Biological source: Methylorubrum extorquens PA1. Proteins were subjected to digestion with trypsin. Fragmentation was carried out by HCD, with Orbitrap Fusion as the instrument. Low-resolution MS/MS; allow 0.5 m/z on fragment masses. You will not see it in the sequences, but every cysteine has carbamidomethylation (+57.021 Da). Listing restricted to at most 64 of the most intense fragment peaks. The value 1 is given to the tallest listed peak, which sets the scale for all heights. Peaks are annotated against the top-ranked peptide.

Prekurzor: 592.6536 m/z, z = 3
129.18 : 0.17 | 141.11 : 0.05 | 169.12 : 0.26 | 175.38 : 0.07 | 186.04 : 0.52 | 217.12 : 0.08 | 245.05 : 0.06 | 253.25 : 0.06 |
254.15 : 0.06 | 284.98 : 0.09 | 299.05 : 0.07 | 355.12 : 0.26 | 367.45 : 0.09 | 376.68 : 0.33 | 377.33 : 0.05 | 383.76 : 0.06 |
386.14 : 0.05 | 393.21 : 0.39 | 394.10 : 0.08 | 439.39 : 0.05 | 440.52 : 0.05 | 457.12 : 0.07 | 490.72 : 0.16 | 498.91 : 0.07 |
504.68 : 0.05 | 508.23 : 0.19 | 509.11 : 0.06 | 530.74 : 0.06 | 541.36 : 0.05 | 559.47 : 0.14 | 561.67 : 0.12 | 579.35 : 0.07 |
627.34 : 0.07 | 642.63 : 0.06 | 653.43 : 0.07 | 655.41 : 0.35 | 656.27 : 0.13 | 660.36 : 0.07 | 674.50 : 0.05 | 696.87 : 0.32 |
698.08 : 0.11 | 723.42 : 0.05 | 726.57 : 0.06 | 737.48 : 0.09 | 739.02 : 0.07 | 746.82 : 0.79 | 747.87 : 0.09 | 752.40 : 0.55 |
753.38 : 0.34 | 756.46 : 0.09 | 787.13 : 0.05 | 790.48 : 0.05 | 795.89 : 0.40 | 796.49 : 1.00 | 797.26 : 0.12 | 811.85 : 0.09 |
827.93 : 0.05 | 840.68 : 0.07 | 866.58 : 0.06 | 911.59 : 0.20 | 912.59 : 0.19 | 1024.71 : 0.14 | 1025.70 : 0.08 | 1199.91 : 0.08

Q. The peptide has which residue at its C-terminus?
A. R, that is, arginine.

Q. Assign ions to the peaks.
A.
mz,ion
393.21,y3
508.23,y4
655.41,y5
752.40,y6
376.68,y6^2
696.87,y11^2
746.82,y12^2
795.89,y13^2
186.04,b2
284.98,b3
653.43,b6
911.59,b8
1024.71,b9
561.67,b10^2
737.48,y12-18^2
169.12,b2-17
394.10,y3 M+1
509.11,y4 M+1
656.27,y5 M+1
753.38,y6 M+1
1025.70,b9 M+1

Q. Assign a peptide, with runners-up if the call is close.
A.
1. GQVVLREELPFDFAR: near certain, 99%

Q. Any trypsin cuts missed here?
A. 1, namely after R6.

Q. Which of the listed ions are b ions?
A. b2, b3, b6, b8, b9 and b10.